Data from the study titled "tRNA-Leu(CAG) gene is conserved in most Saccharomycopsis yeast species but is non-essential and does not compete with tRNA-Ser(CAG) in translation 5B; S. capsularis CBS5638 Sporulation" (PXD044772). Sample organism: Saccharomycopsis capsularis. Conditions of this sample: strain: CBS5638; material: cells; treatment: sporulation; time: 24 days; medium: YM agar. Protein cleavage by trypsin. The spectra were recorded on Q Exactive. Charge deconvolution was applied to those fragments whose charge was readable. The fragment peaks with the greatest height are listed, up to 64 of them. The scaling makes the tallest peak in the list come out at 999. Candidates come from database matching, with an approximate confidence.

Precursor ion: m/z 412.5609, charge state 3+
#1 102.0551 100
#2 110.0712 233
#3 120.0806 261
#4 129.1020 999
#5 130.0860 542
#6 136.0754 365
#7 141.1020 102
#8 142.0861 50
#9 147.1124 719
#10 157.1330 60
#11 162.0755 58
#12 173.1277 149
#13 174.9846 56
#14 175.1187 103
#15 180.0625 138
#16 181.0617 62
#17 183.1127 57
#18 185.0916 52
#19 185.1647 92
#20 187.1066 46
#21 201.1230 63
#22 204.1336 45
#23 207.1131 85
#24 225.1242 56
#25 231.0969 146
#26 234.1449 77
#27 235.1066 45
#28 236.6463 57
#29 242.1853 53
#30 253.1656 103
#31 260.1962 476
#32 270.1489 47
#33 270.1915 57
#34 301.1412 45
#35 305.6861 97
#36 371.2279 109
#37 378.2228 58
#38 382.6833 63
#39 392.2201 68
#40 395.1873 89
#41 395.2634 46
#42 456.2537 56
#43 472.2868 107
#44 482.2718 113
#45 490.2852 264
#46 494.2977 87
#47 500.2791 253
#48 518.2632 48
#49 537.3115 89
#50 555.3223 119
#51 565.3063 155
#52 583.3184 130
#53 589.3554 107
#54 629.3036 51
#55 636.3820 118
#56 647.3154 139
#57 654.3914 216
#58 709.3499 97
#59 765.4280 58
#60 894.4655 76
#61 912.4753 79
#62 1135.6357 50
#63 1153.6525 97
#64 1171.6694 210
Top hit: IRETM[Oxidation]VTELK
Confidence: 99%
Formula: C52H94N14O18S; Precursor error: +1.4 ppm; Matched intensity: 50%; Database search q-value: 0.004; Protein match: Phosphomannomutase (DASC09_009370, A0AAV5QFT5); Location: 158-167; Order taken from the database: I1-R2, E3-T4, T7-E8
Peak labels:
Imm-E 102.0551
y1-H2O 129.1020
y1-NH3 130.0860
y1 147.1124
y2-H2O 242.1853
b2-NH3 253.1656
y2 260.1962
b2 270.1915
y3-H2O 371.2279
a4 472.2868
b4-H2O 482.2718
y4 490.2852
b4 500.2791
b5-CH4SO 583.3184
y5 589.3554
b5-H2O 629.3036
b5 647.3154
b8-CH4SO 912.4753